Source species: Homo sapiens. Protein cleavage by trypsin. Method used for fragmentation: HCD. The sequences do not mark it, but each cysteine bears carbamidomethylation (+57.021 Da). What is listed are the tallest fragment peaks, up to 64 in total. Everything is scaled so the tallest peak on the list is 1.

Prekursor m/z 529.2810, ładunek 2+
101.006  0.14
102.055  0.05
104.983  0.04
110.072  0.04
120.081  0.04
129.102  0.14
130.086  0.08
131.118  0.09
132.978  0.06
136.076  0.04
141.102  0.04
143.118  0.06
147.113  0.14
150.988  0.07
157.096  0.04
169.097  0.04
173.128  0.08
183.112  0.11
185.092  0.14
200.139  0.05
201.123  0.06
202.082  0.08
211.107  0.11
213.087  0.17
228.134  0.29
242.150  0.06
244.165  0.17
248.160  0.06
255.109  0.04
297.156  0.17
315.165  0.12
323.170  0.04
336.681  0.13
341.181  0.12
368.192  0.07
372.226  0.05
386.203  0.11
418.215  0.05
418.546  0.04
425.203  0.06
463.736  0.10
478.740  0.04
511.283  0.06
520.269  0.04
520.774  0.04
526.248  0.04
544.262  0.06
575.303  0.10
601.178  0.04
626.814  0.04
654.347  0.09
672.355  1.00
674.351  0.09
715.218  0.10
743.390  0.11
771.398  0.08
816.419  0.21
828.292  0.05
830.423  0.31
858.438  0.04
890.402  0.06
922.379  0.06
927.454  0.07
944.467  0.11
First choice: INSAPPTETK
Probability: 0.99
Other possibilities: none
Mods: none | Molecular formula: C45H76N12O17 | Precursor mass error: +2.2 ppm | From protein: Bromodomain adjacent to zinc finger domain protein 1A (BAZ1A, Q9NRL2) | Taxon: Homo sapiens | Neutral mass: 1056.547 Da | Order taken from the database: P6-E8
Annotated peaks: 147.113: y1, 248.160: y2, 575.303: y5, 672.355: y6, 336.681: y6^2, 743.390: y7, 830.423: y8, 944.467: y9, 228.134: b2, 315.165: b3, 386.203: b4, 129.102: y1-H2O, 130.086: y1-NH3, 654.347: y6-H2O, 463.736: y9-H2O^2, 211.107: b2-NH3, 297.156: b3-H2O, 368.192: b4-H2O, 200.139: a2, 520.269: parent-H2O^2, 141.102: int(AP-CO), 169.097: int(AP), 202.082: int(NS), 425.203: int(PPTE), 526.248: int(PPTET), 102.055: immonium E, 520.774: parent-H2O^2 isotope